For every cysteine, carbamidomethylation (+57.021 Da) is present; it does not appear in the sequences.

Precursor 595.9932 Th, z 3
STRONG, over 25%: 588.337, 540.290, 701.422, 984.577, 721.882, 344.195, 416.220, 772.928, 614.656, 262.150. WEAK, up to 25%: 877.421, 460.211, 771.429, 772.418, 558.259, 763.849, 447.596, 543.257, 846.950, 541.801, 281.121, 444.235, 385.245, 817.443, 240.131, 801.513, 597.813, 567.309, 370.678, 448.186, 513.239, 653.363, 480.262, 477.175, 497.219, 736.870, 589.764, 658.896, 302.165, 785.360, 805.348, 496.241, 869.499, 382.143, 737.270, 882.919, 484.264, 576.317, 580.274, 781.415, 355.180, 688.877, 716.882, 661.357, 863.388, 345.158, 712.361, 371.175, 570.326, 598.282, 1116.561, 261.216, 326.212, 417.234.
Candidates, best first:
1. MIVSAWNPSVLPDTKK, probability 0.45
2. MLVSAWNPSVLPDTKK, probability 0.45
The sequence fits with Ile and with Leu.
Observed mass: 1784.958 Da
Annotated peaks for the leading candidate: {"y(5)": 588.337, "y(6)": 701.422, "y(9)": 984.577, "y(13)++": 721.882, "y(14)++": 771.429, "b(3)": 344.195, "y(5)-H2O": 570.326, "y(8)-H2O": 869.499, "b(5)-H2O": 484.264, "b(7)-NH3": 785.360, "internal-SAW": 345.158}

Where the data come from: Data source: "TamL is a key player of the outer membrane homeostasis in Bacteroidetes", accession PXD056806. The sample was sourced from Flavobacterium johnsoniae. The sample: medium: CYE medium. The digestion used trypsin. The spectra were recorded on timsTOF Pro.